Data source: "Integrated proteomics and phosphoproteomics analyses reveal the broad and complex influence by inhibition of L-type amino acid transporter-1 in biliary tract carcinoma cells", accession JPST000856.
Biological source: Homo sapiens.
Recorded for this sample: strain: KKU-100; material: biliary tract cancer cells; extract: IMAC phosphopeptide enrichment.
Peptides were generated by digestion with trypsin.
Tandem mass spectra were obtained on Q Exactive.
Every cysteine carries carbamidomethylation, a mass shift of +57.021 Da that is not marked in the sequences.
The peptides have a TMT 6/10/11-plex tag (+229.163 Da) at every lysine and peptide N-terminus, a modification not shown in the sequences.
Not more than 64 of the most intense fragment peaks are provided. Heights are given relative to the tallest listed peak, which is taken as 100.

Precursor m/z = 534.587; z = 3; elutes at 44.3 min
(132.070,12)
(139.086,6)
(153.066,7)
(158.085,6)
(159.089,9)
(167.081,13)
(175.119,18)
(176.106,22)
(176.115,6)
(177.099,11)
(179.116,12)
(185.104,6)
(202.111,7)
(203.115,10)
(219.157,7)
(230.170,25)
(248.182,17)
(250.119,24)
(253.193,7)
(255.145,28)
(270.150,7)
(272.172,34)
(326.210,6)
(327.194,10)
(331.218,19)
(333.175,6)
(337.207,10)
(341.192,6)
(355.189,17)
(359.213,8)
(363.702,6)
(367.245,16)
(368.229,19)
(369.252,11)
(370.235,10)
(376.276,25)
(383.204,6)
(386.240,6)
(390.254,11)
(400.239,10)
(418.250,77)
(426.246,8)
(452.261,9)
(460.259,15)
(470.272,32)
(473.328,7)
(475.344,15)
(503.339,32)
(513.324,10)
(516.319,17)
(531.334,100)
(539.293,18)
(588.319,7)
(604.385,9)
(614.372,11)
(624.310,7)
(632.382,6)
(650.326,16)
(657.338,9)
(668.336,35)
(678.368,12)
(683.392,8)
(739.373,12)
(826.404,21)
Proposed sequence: TSLM[+15.9949]SAES[+79.9663]PTPR (fairly high, 95%)
Calculated monoisotopic mass: 1600.7371 Da; Matched intensity: 53%; Backbone bonds with an ion: 7 of 11; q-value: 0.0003; Source protein: Presenilin-2 (PSEN2, P49810); Protein positions: 18-29; Neutral mass: 1600.739 Da; Residues whose order the peaks leave open: S5-S8, P9-T10
Identified fragments: 175.119 -> y1, 230.170 -> intact tag, 255.145 -> y2-NH3, 270.150 -> y5-H3PO4^2+, 272.172 -> y2, 331.218 -> b1, 390.254 -> a2, 400.239 -> b2-H2O, 418.250 -> b2, 452.261 -> y4-H2O, 470.272 -> y4, 503.339 -> a3, 513.324 -> b3-H2O, 531.334 -> b3, 539.293 -> y5-H3PO4, 614.372 -> b4-CH4SO, 668.336 -> y6-H3PO4, 678.368 -> b4, 739.373 -> y7-H3PO4, 826.404 -> y8-H3PO4